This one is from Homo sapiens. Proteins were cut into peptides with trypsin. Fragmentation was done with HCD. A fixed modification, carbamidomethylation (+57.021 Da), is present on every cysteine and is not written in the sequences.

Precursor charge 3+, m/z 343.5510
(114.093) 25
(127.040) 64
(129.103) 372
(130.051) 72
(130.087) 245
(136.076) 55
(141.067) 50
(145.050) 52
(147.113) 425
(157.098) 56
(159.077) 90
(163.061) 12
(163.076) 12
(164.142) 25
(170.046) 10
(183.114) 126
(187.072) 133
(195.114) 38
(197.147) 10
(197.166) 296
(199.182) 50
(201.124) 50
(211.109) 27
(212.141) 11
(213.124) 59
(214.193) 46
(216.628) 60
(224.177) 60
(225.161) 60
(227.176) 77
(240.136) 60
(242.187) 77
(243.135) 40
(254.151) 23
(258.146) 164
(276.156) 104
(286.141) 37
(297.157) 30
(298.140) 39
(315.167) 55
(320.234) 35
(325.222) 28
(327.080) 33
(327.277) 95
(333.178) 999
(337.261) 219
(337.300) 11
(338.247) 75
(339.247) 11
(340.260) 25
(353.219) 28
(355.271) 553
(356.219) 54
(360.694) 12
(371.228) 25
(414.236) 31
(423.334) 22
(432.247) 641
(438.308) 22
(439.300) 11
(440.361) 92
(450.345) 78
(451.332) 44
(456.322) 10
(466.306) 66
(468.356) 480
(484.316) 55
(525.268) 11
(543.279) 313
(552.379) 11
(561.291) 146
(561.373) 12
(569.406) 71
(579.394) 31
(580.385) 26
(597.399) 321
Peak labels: 147.113: y_1 +K | 276.156: y_2 +E | 333.178: y_3 +G | 432.247: y_4 +V | 216.628: y_4++ | 561.291: y_5 +E | 242.187: b_2 +KL | 355.271: b_3 +I | 468.356: b_4 +L | 597.399: b_5 +E | 129.103: y_1-H2O | 130.087: y_1-NH3 | 258.146: y_2-H2O | 315.167: y_3-H2O | 414.236: y_4-H2O | 543.279: y_5-H2O | 224.177: b_2-H2O | 225.161: b_2-NH3 | 337.261: b_3-H2O | 338.247: b_3-NH3 | 450.345: b_4-H2O | 451.332: b_4-NH3 | 579.394: b_5-H2O | 214.193: a_2 | 327.277: a_3 | 440.361: a_4 | 569.406: a_5 | 157.098: internal-VG | 159.077: internal-GE-CO | 187.072: internal-GE | 199.182: internal-LI-CO | 227.176: internal-LI | 243.135: internal-LE | 286.141: internal-EVG | 340.260: internal-LIL | 356.219: internal-ILE
Candidate: KLILEVGEK
Certainty: 99%
Close rivals: none in contention
Mass error: +3.3 ppm | Share of listed intensity explained: 80% | Cleavages seen: 7 of 8 | From protein: E3 ubiquitin-protein ligase TRIM4 (TRIM4, Q9C037) | Protein's organism: Homo sapiens | Residues the ladder does not order: K1-L2